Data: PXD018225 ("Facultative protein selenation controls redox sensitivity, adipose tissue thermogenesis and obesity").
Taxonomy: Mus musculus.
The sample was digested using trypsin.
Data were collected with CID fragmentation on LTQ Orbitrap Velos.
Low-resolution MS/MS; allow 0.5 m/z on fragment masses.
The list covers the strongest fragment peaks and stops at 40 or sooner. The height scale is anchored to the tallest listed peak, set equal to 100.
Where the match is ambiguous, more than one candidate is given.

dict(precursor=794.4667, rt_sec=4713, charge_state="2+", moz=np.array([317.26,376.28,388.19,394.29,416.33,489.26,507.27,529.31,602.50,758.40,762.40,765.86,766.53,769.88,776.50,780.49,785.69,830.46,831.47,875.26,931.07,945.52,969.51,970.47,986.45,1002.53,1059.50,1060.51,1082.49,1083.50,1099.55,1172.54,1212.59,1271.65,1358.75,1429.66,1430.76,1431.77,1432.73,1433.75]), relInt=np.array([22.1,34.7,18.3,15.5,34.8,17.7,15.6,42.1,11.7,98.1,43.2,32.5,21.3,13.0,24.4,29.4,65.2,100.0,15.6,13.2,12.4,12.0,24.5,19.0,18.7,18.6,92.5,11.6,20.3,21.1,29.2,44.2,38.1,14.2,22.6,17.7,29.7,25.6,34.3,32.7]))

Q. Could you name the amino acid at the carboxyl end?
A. Lysine (K).

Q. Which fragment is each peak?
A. y1 at 376.28, y2 at 489.26, y3 at 602.50, y4 at 830.46, y5 at 945.52, y6 at 1002.53, y7 at 1059.50, y8 at 1172.54, y9 at 1271.65, b1 at 317.26, b2 at 416.33, b3 at 529.31, b6 at 758.40, b7 at 986.45, b8 at 1099.55, b9 at 1212.59, a2 at 388.19, prec-H2O++ at 785.69, y4 isotope at 831.47, y7 isotope at 1060.51

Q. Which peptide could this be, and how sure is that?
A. (+229.16)-SVLGGDC(+125.05)LLK(+229.16) [very strong]

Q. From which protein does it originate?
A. Tyrosine-protein kinase CSK (Csk, P41241), residues 284 to 293.

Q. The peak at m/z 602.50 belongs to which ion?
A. m/z 602.50 is assigned as y3, that is, the last 3 residues (LLK), charge 1+.

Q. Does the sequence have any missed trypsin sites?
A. Zero missed sites.